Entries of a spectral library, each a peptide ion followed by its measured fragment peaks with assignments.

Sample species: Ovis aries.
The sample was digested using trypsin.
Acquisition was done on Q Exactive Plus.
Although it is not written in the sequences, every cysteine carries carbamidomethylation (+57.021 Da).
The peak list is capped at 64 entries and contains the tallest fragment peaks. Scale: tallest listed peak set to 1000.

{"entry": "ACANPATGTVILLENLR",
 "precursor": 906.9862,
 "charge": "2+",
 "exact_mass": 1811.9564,
 "peaks": {"1396.817": [1000, "y13"], "1127.678": [544, "y10"], "1228.726": [482, "y11"], "232.075": [387, "b2"], "870.540": [317, "y7"], "757.456": [244, "y6"], "212.103": [218, "internal-NP"], "969.608": [177, "y8"], "1299.764": [175, "y12"], "644.373": [168, "y5"], "1070.657": [158, "y9"], "303.112": [140, "b3"], "402.245": [122, "y3"], "531.288": [111, "y4"], "204.080": [108, "a2"], "346.118": [107, "internal-CAN"], "1510.860": [107, "y14"], "372.133": 106, "215.048": 101, "417.155": [94, "b4"], "1581.901": [88, "y15"], "175.119": [84, "y1"], "1379.804": [74, "y13-H2O isotope"], "1378.807": [68, "y13-H2O"], "141.066": 63, "169.097": [63, "internal-PA"], "568.218": [62, "b6-NH3"], "497.180": [56, "b5-NH3"], "270.145": [55, "internal-PAT"], "689.907": [54, "y13-H2O++"], "410.205": 53, "283.103": 48, "680.333": 47, "509.275": 44, "400.124": [41, "b4-NH3"], "1210.720": [40, "y11-H2O"], "283.140": [38, "internal-ANP"], "141.102": [36, "internal-PA-CO"], "133.043": [34, "imm. C(cam)"], "389.158": [32, "a4"], "167.082": 31, "494.275": 31, "527.281": [30, "internal-PATGTV"], "252.134": [30, "internal-PAT-H2O"], "1352.802": 30, "266.114": 28, "698.912": [28, "y13++"], "669.267": [28, "b7-NH3"], "640.364": 28, "428.213": [27, "internal-PATGT"], "972.504": 27, "1110.661": [27, "y10-NH3"], "284.070": 27, "186.088": [26, "internal-AN"], "585.243": [26, "b6"], "385.219": [25, "y3-NH3"], "1109.668": [25, "y10-H2O"], "288.203": [23, "y2"], "753.453": 22, "159.091": 22, "221.092": 21, "301.096": 21, "341.181": 21, "540.225": 21}}
Certainty: firm